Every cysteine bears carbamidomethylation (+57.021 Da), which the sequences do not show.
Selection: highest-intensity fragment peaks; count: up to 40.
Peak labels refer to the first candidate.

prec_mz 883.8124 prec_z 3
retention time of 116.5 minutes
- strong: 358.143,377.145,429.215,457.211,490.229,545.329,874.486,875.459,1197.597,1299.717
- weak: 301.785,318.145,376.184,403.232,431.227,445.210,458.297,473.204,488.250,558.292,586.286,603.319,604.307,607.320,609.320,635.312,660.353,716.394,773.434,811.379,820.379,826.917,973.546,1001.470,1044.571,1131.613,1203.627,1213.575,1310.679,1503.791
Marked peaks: y4 (458.297), y5 (545.329), y6 (660.353), y7 (773.434), y8 (874.486), y9 (973.546), y11 (1131.613), y13 (1299.717), y15 (1503.791), b3 (377.145), b4 (490.229), b5 (603.319), b6 (716.394), b11 (1203.627), b4-NH3 (473.204), b5-NH3 (586.286), int PGY (318.145), int DFL (376.184), int LPGY (431.227), int PGYIG (488.250), int PGYIGF (635.312)
Plausible peptides: {"NDFLLLPGYIGFPASAVTLDSPITK": "99%"}
Elemental formula: C125H193N27O36
Error: +2.0 ppm
Share of listed intensity explained: 43%
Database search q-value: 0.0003
Species: Sordaria macrospora
Observed mass: 2648.415 Da
Peptide ends: one end was not made by the enzyme
Order taken from the database: N1-F3, P7-I10, P13-A14, S15-A16, P22-K25

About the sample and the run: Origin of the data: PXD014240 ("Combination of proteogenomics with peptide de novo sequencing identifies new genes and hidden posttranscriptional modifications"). The sample was sourced from Sordaria macrospora. Conditions of this sample: strain: R19027 (wild type); genotype: wild type; genome: PRJNA391581; material: mycelium; time: 7 days; medium: BMM liquid medium; method: trypsin digestion, pH 8. The digestion used trypsin.